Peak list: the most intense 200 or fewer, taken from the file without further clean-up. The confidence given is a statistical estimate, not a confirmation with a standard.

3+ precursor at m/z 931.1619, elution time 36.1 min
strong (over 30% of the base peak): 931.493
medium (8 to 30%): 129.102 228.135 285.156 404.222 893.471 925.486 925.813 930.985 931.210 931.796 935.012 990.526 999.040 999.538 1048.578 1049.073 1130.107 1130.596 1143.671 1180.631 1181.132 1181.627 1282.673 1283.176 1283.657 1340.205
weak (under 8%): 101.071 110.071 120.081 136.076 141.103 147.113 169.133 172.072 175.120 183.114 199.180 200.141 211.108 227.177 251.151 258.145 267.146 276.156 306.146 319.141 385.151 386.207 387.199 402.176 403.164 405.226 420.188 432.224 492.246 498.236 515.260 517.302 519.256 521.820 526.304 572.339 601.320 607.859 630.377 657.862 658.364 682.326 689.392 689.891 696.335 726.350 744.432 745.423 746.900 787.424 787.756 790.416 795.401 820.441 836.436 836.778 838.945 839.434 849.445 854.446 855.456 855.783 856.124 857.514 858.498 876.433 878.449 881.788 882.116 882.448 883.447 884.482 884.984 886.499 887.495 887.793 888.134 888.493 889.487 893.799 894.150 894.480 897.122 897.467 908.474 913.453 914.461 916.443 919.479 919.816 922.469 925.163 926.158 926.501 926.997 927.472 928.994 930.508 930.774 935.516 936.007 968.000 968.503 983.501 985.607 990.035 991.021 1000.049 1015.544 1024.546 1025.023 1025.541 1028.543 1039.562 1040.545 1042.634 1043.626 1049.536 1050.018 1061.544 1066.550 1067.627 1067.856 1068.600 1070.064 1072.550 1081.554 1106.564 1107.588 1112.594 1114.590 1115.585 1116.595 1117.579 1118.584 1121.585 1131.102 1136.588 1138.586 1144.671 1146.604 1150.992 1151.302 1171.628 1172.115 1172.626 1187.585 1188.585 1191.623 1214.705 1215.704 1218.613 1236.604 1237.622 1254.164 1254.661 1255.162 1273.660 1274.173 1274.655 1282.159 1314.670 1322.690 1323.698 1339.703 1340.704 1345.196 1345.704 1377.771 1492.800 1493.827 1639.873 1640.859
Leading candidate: INGFTYVQTKFDYATGKLNIIQEK 0.99
Chemical formula: C129H199N31O38; Precursor error: +1.7 ppm; Intensity explained: 52%; Bonds covered: 23 of 23; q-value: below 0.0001; From protein: GGGtGRT protein (Amuc_1903, B2UNK1); Species: Akkermansia muciniphila; Residues the ladder does not order: none
Explained peaks: Imm-Q (101.071) | Imm-F (120.081) | y(1)-H2O (129.102) | Imm-Y (136.076) | y(1) (147.113) | int NG (172.072) | int II-CO (199.180) | a(2) (200.141) | b(2)-NH3 (211.108) | int II (227.177) | b(2) (228.135) | y(2)-H2O (258.145) | b(3)-H2O (267.146) | y(2) (276.156) | b(3) (285.156) | int GFT (306.146) | int NGF (319.141) | y(3)-H2O (386.207) | y(3) (404.222) | y(3) isotope (405.226) | int NGFT (420.188) | b(4) (432.224) | int TYVQ (492.246) | b(5)-H2O (515.260) | y(4) (517.302) | y(9)++ (521.820) | y(10)++ (572.339) | y(11)++ (607.859) | y(5) (630.377) | y(12)++ (689.392) | y(12)++ isotope (689.891) | b(6) (696.335) | y(6) (744.432) | y(13)++ (746.900) | b(7) (795.401) | y(14)++ (820.441) | y(22)+++ (855.456) | y(22)+++ isotope (855.783) | y(22)+++ 2nd isotope (856.124) | y(7) (857.514) | y(15)++ (884.482) | y(15)++ isotope (884.984) | y(23)+++ (893.471) | y(23)+++ isotope (893.799) | p-H2O+++ (925.163) | p-NH3+++ (925.486) | p-NH3+++ isotope (925.813) | y(16)++ (935.012) | y(16)++ isotope (935.516) | b(17)++ (968.000) | b(17)++ isotope (968.503) | y(8) (985.607) | y(17)-H2O++ (990.035) | y(17)-NH3++ (990.526) | y(17)-NH3++ isotope (991.021) | y(17)++ (999.040) | y(17)++ isotope (999.538) | b(18)++ (1024.546) | y(18)-H2O++ (1039.562) | y(9) (1042.634) | y(18)++ (1048.578) | y(18)++ isotope (1049.073) | b(19)-H2O++ (1072.550) | b(19)++ (1081.554) | y(19)-NH3++ (1121.585) | y(19)++ (1130.107) | y(10) (1143.671) | y(10) isotope (1144.671) | y(20)-H2O++ (1171.628) | y(20)-NH3++ (1172.115) | y(20)-NH3++ isotope (1172.626) | y(20)++ (1180.631) | y(20)++ isotope (1181.132) | y(20)++ 2nd isotope (1181.627) | y(11) (1214.705) | y(11) isotope (1215.704) | y(21)++ (1254.164) | y(21)++ isotope (1254.661) | y(21)++ 2nd isotope (1255.162) | y(22)-H2O++ (1273.660) | y(22)++ (1282.673) | y(22)++ isotope (1283.176) | b(23)-NH3++ (1314.670) | y(23)++ (1339.703) | y(23)++ isotope (1340.205) | y(23)++ 2nd isotope (1340.704) | y(12) (1377.771) | y(13) (1492.800) | y(14) (1639.873)

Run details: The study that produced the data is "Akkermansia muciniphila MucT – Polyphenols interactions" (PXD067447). The sample under study is from Akkermansia muciniphila ATCC BAA-835. Proteins were proteolysed with trypsin. Fragmentation: HCD; instrument: Orbitrap Exploris 480.